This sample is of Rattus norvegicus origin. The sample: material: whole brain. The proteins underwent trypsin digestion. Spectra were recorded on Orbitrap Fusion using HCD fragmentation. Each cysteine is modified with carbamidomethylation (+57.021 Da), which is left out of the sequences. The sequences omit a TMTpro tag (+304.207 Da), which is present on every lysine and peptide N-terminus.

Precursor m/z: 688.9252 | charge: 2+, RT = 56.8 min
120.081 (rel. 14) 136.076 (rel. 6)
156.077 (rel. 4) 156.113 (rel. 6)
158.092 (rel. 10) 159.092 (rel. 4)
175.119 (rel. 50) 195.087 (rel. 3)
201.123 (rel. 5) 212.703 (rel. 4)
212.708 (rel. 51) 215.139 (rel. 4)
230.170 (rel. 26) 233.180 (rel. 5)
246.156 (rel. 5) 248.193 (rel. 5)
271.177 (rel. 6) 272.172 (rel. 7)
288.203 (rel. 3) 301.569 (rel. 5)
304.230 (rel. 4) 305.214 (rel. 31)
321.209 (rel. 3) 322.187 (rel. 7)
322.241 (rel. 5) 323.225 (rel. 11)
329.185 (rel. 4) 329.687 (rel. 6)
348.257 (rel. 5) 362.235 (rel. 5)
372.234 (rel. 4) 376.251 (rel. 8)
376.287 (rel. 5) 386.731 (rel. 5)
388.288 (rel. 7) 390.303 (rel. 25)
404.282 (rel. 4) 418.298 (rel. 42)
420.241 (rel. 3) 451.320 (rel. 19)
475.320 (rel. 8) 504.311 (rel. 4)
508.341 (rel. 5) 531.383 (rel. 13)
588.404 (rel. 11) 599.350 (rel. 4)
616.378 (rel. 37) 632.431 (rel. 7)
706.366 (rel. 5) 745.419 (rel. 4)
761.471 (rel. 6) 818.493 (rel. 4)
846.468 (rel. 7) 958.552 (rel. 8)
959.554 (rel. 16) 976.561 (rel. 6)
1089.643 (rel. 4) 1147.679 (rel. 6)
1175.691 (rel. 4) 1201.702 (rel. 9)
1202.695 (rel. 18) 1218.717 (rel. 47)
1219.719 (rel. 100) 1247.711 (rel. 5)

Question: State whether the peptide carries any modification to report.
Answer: None.

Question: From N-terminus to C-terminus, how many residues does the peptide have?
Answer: 10 residues long.

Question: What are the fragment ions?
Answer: 175.119 y_1, 288.203 y_2, 616.378 y_6, 745.419 y_7, 846.468 y_8, 959.554 y_9, 418.298 b_1, 531.383 b_2, 632.431 b_3, 761.471 b_4, 818.493 b_5, 976.561 b_7, 1089.643 b_8, 158.092 y_1-NH3, 271.177 y_2-NH3, 599.350 y_6-NH3, 958.552 b_7-H2O, 390.303 a_1, 305.214 intact tag

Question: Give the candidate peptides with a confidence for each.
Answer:
#1 IITEGASILR	99%

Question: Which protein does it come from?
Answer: Protein phosphatase 3 catalytic subunit alpha (Ppp3ca, P63329), residues 64 to 73.

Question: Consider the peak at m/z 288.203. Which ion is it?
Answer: m/z 288.203 is y_2: the last 2 residues (LR), charge 1+.